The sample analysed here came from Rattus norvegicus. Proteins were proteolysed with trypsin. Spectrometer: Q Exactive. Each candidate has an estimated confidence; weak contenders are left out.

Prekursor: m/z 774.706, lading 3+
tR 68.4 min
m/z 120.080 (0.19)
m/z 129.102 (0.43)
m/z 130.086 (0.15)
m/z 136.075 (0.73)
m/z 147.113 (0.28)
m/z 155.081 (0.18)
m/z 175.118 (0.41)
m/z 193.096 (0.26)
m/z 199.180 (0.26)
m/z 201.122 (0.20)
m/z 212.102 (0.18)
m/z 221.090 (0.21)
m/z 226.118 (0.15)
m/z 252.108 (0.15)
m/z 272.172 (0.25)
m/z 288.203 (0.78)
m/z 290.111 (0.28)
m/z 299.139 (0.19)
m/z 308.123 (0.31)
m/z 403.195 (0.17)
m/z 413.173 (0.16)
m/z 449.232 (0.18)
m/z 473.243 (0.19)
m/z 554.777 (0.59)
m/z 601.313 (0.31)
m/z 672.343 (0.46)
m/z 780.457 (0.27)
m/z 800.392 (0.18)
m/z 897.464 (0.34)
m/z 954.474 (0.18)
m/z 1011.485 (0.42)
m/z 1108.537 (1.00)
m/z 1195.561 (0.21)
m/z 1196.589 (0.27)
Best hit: GYSLYTGGSGALSPGGPQAQNSPR
Confidence: almost certain, 99%
Mods: none | Theoretical neutral mass: 2321.1036 Da | Share of listed intensity explained: 70% | Backbone bonds with an ion: 13 of 23 | Protein: Elastin microfibril interfacer 1 (Emilin1, A0A8I6AGS7) | Measured neutral mass: 2321.096 Da | Stretches of unproven order: G1-Y2, L4-L12, N21-S22
Marked peaks:
Imm-Y	136.08
internal PG	155.08
y1	175.12
a2	193.10
internal SL	201.12
internal PGG	212.10
b2	221.09
internal PQ	226.12
y2	272.17
b3-H2O	290.11
b3	308.12
b4-H2O	403.20
y8++	449.23
y4	473.24
y11++	554.78
y5	601.31
y6	672.34
y7	800.39
y8	897.46
y9	954.47
y10	1011.49
y11	1108.54
y12	1195.56